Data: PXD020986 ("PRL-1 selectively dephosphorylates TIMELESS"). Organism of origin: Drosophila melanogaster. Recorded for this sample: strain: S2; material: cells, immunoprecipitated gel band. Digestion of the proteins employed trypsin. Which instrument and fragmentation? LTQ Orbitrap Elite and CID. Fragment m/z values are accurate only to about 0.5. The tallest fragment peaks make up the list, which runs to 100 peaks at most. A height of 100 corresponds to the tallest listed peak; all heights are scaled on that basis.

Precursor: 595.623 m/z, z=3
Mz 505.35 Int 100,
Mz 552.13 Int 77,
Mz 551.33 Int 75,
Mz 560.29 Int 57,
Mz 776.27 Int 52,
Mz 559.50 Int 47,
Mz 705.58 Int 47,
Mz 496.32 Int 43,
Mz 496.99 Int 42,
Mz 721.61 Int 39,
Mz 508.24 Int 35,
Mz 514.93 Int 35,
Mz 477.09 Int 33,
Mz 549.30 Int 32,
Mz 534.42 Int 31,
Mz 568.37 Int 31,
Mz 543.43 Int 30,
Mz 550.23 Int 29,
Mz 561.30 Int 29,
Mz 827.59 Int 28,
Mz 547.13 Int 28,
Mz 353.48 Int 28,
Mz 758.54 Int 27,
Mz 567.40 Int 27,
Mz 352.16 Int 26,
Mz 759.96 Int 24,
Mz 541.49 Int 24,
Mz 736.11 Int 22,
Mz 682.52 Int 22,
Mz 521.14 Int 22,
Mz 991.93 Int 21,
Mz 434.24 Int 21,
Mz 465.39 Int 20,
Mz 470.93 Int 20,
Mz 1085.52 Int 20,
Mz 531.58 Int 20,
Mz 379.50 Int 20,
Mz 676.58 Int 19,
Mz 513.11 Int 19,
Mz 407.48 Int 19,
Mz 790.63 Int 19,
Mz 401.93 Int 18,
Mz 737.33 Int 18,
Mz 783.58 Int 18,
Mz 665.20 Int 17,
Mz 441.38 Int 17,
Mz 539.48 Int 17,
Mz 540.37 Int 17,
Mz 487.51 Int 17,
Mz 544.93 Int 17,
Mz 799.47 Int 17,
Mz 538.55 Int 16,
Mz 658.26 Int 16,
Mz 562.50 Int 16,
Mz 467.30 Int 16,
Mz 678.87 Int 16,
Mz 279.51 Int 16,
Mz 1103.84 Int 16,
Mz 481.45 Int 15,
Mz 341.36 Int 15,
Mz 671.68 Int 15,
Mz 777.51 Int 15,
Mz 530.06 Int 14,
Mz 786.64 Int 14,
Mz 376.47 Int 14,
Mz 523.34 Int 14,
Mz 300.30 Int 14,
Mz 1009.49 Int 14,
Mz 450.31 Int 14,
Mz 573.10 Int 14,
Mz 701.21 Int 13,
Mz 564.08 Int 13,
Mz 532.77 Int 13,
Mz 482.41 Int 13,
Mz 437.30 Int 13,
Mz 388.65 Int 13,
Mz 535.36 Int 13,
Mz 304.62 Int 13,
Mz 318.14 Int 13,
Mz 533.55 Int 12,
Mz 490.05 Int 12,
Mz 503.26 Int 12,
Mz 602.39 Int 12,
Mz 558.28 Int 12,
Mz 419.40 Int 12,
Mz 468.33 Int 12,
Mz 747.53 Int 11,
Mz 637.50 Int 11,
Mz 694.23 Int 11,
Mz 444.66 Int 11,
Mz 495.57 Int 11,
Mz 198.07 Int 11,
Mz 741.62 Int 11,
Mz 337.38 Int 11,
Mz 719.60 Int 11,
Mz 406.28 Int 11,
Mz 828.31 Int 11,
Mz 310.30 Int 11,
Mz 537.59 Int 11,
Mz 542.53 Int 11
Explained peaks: 551.33 is y5, 682.52 is y6 +M, 1009.49 is y9 +PET, 505.35 is y9^2, 776.27 is b6, 437.30 is b7^2 +P, 552.13 is b9^2 +ET, 543.43 is b9-H2O^2
Rank 1: IPDYWTPETMYGLAK
How sure: 0.90
Close rivals: -
Modified residues: none; Explained intensity: 18%; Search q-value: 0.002; Order not fixed by the main ion series: I1-T6, E8-T9, Y11-K15